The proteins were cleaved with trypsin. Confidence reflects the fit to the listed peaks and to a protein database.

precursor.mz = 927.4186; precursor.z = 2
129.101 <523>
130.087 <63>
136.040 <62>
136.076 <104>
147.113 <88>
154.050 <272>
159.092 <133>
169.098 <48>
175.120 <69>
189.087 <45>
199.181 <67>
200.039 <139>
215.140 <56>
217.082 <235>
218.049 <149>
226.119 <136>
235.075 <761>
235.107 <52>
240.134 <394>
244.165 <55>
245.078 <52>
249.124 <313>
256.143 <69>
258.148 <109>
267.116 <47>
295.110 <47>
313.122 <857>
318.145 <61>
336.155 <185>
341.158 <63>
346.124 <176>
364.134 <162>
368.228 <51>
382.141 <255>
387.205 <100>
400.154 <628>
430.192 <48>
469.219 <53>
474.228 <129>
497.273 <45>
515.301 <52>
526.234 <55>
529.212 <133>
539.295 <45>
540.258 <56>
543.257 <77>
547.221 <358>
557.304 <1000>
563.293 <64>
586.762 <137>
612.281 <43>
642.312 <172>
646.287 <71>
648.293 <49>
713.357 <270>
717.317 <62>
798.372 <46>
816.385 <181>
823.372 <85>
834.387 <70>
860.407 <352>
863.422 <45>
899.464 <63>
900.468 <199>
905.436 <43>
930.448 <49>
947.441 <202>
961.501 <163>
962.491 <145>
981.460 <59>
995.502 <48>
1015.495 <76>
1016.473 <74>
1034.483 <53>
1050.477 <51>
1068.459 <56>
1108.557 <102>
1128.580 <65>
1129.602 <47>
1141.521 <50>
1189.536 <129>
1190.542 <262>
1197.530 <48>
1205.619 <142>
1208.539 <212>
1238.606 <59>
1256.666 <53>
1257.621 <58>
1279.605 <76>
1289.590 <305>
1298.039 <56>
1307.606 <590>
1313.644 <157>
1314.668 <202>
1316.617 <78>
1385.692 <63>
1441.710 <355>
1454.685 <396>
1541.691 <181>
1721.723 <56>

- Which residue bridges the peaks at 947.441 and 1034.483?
  The residue mass of serine (S) is 87.032, which matches the gap of 87.042.

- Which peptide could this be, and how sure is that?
  SEEKPAAFSSSSVFSM(ox)F (confidence 0.99)

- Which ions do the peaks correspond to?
  y2 = 313.122, y3 = 400.154, b13 = 1307.606, b14 = 1454.685, int. PAA = 240.134, y4 = 547.221, b8 = 860.407, y2-CH4SO = 249.124, b13-H2O = 1289.590, b7 = 713.357, b12-H2O = 1190.542, y3-H2O = 382.141, b2 = 217.082, b12 = 1208.539, b9 = 947.441, y3-CH4SO = 336.155, b15 = 1541.691, b3 = 346.124, b6 = 642.312, y4-H2O = 529.212, b4 = 474.228, int. PAAF = 387.205, y13-CH4SO = 1316.617, b10-H2O = 1016.473, y5 = 646.287, b10 = 1034.483, int. KPAA = 368.228, y2-H2O = 295.110, a2 = 189.087

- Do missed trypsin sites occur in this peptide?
  No missed cleavages.

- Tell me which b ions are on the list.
  b2, b3, b4, b6, b7, b8, b9, b10, b12, b13, b14 and b15.